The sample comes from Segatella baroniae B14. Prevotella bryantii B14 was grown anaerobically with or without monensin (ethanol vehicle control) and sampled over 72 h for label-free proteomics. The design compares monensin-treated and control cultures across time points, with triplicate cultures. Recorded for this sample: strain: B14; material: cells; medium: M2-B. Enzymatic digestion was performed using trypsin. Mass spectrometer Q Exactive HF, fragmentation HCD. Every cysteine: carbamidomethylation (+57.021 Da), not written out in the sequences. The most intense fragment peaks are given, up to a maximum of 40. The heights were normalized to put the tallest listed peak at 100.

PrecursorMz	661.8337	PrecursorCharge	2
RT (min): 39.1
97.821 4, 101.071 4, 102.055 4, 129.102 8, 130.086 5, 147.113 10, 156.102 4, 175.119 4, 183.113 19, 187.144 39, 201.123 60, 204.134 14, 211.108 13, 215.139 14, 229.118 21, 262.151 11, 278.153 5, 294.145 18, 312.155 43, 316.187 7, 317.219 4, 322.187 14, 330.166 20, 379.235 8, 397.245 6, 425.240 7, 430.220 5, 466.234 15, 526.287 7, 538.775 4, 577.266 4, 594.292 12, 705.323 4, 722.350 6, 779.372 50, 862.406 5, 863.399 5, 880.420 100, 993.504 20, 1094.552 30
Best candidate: EVTITGQQSTMK
Probability: 99%
Elemental formula: C54H95N15O21S; Calculated mass: 1321.6548 Da; Share of listed intensity explained: 82%; Backbone bonds with an ion: 9 of 11; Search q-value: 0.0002; Organism: Segatella baroniae; Order taken from the database: E1-V2, S9-T10
Peak assignments:
97.821 4 ?, 101.071 4 immonium Q, 102.055 4 a1, 129.102 8 y1-H2O, 130.086 5 y1-NH3, 147.113 10 y1, 156.102 4 ?, 175.119 4 ?, 183.113 19 ?, 187.144 39 TI-CO internal, 201.123 60 a2, 204.134 14 ?, 211.108 13 b2-H2O, 215.139 14 TI internal, 229.118 21 b2, 262.151 11 ?, 278.153 5 y2, 294.145 18 ?, 312.155 43 b3-H2O, 316.187 7 TIT internal, 317.219 4 ?, 322.187 14 ?, 330.166 20 b3, 379.235 8 ?, 397.245 6 ?, 425.240 7 b4-H2O, 430.220 5 ?, 466.234 15 y4, 526.287 7 b5-H2O, 538.775 4 y10-H2O++, 577.266 4 y5-NH3, 594.292 12 y5, 705.323 4 y6-NH3, 722.350 6 y6, 779.372 50 y7, 862.406 5 y8-H2O, 863.399 5 y8-NH3, 880.420 100 y8, 993.504 20 y9, 1094.552 30 y10